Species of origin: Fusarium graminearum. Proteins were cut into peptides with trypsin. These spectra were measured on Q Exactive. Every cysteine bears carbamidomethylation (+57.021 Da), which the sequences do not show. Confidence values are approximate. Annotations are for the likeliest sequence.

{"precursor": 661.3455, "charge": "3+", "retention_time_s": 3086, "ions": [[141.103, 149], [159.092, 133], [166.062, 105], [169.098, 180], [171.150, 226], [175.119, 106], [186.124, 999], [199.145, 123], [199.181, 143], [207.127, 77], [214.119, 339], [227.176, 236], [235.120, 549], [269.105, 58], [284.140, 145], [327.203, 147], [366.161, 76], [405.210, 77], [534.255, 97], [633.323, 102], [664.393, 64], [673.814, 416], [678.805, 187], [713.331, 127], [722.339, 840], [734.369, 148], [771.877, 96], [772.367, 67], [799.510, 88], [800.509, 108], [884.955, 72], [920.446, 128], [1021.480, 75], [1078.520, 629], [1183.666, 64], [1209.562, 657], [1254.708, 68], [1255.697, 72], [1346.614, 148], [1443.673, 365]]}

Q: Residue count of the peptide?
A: It contains 17 residues.

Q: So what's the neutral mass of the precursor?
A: 1981.015 Da = 3 × (m/z − 1.00728).

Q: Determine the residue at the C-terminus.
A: The residue is arginine (R).

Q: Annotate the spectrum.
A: W immonium = 159.092; y1 = 175.119; a2 = 186.124; internal-LL-CO = 199.181; internal-PH-CO = 207.127; b2 = 214.119; internal-LL = 227.176; internal-PH = 235.120; internal-HM = 269.105; b3 = 327.203; internal-PHM = 366.161; y3 = 405.210; y4 = 534.255; y5 = 633.323; y11++ = 673.814; y12-H2O++ = 713.331; y12++ = 722.339; y6 = 734.369; y13++ = 771.877; y15++ = 884.955; y7 = 920.446; y9 = 1078.520; y10 = 1209.562; y11 = 1346.614; y12 = 1443.673

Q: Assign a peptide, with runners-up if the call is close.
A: NVLLVPHMGTWTVETER
Chance of being right: 0.99